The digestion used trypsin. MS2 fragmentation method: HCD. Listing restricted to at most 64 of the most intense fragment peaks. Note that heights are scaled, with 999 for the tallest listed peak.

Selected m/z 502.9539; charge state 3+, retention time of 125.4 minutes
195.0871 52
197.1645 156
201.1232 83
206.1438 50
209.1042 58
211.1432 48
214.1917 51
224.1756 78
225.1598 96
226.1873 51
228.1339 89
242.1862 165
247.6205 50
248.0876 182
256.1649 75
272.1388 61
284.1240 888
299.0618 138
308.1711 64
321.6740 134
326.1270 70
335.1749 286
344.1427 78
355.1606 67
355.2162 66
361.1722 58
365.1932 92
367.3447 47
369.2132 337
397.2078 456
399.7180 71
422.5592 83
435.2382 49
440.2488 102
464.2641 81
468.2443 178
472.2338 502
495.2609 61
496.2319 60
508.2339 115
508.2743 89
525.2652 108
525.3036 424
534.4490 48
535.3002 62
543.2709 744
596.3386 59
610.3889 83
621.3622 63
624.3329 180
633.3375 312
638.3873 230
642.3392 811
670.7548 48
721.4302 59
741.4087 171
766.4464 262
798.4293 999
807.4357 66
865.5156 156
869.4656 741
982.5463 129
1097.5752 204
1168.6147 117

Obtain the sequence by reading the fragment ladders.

The precursor at m/z 502.9539, charge 3+, has a neutral mass of 1505.840 Da.

Starting from water plus a proton (19.018), the y series reads from the C-terminus:
y? 335.1749: +316.1571 = residues left unassigned
y? 472.2338: +137.0589 = H
y? 543.2709: +71.0371 = A
y? 642.3392: +99.0683 = V
y? 741.4087: +99.0695 = V
y? 798.4293: +57.0206 = G
y? 869.4656: +71.0363 = A
y? 982.5463: +113.0807 = L/I
y? 1097.5752: +115.0289 = D
y? 1168.6147: +71.0395 = A
Last y ion to MH+: 338.23 = residues left unassigned

The b series goes from the N-terminus, and its starting value is a proton (1.007):
b2 242.1862: +241.1789 = perhaps K + L/I (order unknown)
b? 525.3036: +283.1174 = perhaps P + W (order unknown)
b? 638.3873: +113.0837 = L/I
b? 766.4464: +128.0591 = perhaps Q, or A + G (order unknown)
b? 865.5156: +99.0692 = V

b 242.1862 plus y 1168.6147 differs from the neutral mass plus two protons by 97.05 = P

So far the sequence reads <gap 241.1789>PADLAGVVAH<gap 316.1571>, with masses in place of the unread parts. Any L could be I.

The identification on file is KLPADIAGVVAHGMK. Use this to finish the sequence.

- KL: calculated 241.179, observed 241.1789
- GMK: calculated 316.157, observed 316.1571
Whole peptide: calculated 1505.839 Da, measured 1505.840.

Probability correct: 0.99
Ions assigned:
335.17: y3 +GMK
472.23: y4 +H
543.27: y5 +A
272.14: y5(2+)
642.34: y6 +V
321.67: y6(2+)
741.41: y7 +V
798.43: y8 +G
399.72: y8(2+)
869.47: y9 +A
435.24: y9(2+)
982.55: y10 +I
1097.58: y11 +D
1168.61: y12 +A
633.34: y13(2+) +P
422.56: y13(3+)
242.19: b2 +KL
525.30: b5 +PAD
638.39: b6 +I
355.22: b7(2+) +A
766.45: b8 +G
865.52: b9 +V
624.33: y13-H2O(2+)
224.18: b2-H2O
225.16: b2-NH3
508.27: b5-NH3
621.36: b6-NH3
214.19: a2
610.39: a6
195.09: HG internal
209.10: AH internal
211.14: LP internal
228.13: AGV internal
256.16: GVV internal
284.12: PAD internal
308.17: VAH internal
326.13: HGM internal
365.19: VAHG internal
397.21: LPAD internal
468.24: PADIA internal
525.27: PADIAG internal